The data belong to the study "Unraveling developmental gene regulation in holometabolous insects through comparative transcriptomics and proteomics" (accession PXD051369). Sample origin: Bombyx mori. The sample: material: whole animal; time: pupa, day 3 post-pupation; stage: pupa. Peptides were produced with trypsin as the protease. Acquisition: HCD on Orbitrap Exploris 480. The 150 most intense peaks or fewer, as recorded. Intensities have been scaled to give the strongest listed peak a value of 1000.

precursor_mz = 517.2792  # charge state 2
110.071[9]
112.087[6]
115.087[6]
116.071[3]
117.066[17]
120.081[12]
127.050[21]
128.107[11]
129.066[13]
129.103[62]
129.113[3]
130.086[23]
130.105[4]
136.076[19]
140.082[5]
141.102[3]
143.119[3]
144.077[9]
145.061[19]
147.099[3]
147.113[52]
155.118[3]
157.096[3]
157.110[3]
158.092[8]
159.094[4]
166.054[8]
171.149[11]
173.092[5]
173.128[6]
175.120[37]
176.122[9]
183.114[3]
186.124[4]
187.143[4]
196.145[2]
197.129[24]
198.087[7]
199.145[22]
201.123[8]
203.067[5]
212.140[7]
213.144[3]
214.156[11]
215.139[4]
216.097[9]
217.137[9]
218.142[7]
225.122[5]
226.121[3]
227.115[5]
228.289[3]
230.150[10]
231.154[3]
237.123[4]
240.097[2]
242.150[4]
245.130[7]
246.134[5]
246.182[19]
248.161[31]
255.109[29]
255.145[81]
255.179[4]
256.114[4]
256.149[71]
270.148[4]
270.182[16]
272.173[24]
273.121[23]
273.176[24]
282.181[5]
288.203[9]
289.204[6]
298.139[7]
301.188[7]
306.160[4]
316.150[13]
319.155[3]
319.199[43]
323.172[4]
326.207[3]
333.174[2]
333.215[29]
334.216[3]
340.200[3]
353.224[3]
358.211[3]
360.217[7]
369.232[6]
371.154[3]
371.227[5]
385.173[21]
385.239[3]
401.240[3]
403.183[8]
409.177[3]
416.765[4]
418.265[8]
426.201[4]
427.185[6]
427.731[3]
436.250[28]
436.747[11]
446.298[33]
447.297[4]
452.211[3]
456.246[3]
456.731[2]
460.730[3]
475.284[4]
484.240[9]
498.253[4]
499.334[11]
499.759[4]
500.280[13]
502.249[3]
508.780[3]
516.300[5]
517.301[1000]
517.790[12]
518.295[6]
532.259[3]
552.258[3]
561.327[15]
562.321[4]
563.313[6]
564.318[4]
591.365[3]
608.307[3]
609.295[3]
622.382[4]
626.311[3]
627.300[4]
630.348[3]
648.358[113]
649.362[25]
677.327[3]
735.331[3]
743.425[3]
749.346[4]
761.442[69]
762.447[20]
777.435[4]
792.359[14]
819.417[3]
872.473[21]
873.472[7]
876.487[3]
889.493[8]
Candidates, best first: {"GSQISDLSVK": "99%"}
Chemical formula: C43H76N12O17 | Calculated monoisotopic mass: 1032.5451 Da | Precursor error: -1.2 ppm | Residues whose order the peaks leave open: G1-S2
Ions assigned: 147.113 is y1; 246.182 is y2; 333.215 is y3; 446.298 is y4; 561.327 is y5; 648.358 is y6; 761.442 is y7; 889.493 is y8; 145.061 is b2; 273.121 is b3; 129.103 is y1-H2O; 130.086 is y1-NH3; 630.348 is y6-H2O; 743.425 is y7-H2O; 872.473 is y8-NH3; 436.250 is y8-H2O(2+); 127.050 is b2-H2O; 255.109 is b3-H2O; 117.066 is a2; 298.139 is int ISD-H2O; 316.150 is int ISD; 403.183 is int SDLS; 130.105 is y1-H2O iso1; 256.114 is b3-H2O iso1; 334.216 is y3 iso1; 447.297 is y4 iso1; 649.362 is y6 iso1; 762.447 is y7 iso1; 873.472 is y8-NH3 iso1